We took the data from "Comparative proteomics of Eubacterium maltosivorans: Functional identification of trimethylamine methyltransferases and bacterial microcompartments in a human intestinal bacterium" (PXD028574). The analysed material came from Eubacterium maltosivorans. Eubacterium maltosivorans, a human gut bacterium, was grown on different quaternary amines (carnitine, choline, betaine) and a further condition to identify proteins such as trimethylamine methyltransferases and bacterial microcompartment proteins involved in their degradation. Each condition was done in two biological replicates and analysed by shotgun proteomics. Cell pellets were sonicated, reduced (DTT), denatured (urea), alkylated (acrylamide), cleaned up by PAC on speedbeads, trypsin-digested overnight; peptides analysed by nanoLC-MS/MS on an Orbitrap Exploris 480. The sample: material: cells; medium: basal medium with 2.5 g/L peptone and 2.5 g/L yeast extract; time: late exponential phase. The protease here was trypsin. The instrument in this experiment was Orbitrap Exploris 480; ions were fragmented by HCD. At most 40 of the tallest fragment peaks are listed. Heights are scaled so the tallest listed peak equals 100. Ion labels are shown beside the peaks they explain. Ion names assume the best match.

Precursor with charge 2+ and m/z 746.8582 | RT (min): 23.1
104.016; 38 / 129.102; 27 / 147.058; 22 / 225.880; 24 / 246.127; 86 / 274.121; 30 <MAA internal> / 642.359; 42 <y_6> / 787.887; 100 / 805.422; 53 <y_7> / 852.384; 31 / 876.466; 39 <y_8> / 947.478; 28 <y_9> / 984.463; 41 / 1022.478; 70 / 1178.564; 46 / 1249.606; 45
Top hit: LEGDMAAYGAPEIR
Match confidence: high
PTMs: none
Precursor mass error: -0.6 ppm
Share of listed intensity explained: 27%
Bonds covered: 4 of 13
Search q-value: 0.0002
Protein: AmmeMemoRadiSam system protein A (CPZ25_012385, A0A4P9CB90)